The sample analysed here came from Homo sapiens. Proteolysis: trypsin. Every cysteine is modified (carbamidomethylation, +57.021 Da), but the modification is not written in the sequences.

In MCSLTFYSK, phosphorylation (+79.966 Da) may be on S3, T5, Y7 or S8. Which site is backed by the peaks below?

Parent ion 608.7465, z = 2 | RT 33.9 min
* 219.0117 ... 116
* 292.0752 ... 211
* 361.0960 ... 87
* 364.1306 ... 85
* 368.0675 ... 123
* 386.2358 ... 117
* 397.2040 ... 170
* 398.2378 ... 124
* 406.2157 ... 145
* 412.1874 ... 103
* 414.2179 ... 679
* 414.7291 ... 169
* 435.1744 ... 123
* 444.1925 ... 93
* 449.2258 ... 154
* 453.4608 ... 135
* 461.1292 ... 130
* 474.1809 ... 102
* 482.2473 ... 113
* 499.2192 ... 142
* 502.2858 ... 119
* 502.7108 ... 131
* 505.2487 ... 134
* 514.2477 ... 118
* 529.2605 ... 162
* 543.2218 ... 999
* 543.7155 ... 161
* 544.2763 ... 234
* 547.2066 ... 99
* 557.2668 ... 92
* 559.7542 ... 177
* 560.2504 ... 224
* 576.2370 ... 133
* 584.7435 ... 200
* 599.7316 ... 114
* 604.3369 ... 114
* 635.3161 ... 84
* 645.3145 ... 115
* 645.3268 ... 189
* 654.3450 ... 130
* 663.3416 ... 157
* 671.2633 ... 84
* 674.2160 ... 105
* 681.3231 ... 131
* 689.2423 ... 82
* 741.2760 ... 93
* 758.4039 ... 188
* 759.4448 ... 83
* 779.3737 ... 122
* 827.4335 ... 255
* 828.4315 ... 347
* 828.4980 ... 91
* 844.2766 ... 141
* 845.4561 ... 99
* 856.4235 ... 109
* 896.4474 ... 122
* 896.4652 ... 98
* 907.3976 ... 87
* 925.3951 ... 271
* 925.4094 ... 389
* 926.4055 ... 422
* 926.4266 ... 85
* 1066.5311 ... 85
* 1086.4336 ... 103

The ions y5 at 645.3268 and y6 at 758.4039 fit S3 and not T5. The assignment to S3 agrees with y4 at 544.2763, y5 at 645.3268 and y6 at 758.4039, while the assignment to Y7 does not. With the modification on S3 there is a fit to y4 at 544.2763, y5 at 645.3268 and y6 at 758.4039; with it on S8 there is not. S3 is the modified position, so the peptide reads MCS[Phospho]LTFYSK.

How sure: 99%
Labelled peaks: 543.2218 [y8++] | 414.2179 [y7-H3PO4++] | 926.4055 [y7 iso1] | 925.4094 [y7] | 827.4335 [y7-H3PO4] | 544.2763 [y4] | 560.2504 [prec-H3PO4++ iso1] | 292.0752 [b2] | 645.3268 [y5] | 758.4039 [y6] | 559.7542 [prec-H3PO4++] | 397.2040 [y3] | 499.2192 [internal TFYS] | 599.7316 [prec-H2O++] | 412.1874 [internal TFY] | 474.1809 [b4-H3PO4] | 907.3976 [y7-H2O] | 361.0960 [b3-H3PO4]